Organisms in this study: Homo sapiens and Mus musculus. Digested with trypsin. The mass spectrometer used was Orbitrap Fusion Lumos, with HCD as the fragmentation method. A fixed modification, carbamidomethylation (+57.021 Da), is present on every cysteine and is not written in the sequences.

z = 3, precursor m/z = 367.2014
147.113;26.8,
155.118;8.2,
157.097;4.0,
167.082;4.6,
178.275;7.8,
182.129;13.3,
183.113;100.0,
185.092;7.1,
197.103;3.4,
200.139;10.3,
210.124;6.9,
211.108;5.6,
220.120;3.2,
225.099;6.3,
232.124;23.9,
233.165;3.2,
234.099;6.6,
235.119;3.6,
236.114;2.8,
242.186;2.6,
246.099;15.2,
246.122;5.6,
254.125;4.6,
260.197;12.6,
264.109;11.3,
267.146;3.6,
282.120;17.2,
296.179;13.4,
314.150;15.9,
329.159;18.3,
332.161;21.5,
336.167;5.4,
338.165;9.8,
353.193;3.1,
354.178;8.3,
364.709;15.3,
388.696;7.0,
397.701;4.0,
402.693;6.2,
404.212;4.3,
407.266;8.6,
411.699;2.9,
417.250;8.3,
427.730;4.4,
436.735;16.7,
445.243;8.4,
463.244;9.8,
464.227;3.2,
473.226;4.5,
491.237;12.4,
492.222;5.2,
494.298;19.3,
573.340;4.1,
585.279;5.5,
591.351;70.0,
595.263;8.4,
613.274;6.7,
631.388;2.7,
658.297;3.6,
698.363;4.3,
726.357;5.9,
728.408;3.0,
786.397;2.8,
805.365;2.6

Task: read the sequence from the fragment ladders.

The neutral mass calculated from the precursor m/z 367.2014 and charge 3+ is 1098.582 Da.

y ions in order from the C-terminus, measured from water plus a proton (19.018):
y1 147.113: +128.095 = K
y2 260.197: +113.084 = L/I
y3 407.266: +147.069 = F
y4 494.298: +87.032 = S
y5 591.351: +97.053 = P
y6 728.408: +137.057 = H
Last y ion to MH+: 371.18 = residues not identified by this step

Reading, N- to C-terminus: {371.18}HPSFLK (unresolved stretches are given as masses). Mass does not tell L from I, so L stands for either.

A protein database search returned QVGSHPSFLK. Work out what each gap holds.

371.18: QVGS, 371.180 by calculation
Calculated mass 1098.582 Da; observed 1098.582 Da.

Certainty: high
Assignments:
147.113	y1+
260.197	y2+
407.266	y3+
494.298	y4+
591.351	y5+
296.179	y5++
728.408	y6+
364.709	y6++
436.735	y8++
242.186	y2-H2O+
573.340	y5-H2O+
427.730	y8-H2O++
210.124	b2-H2O+
211.108	b2-NH3+
267.146	b3-H2O+
354.178	b4-H2O+
491.237	b5-H2O+
492.222	b5-NH3+
246.122	b5-H2O++
338.165	b7-H2O++
411.699	b8-H2O++
200.139	a2+
264.109	internal GSH-H2O
282.120	internal GSH
314.150	internal PSF-H2O
332.161	internal PSF
445.243	internal PSFL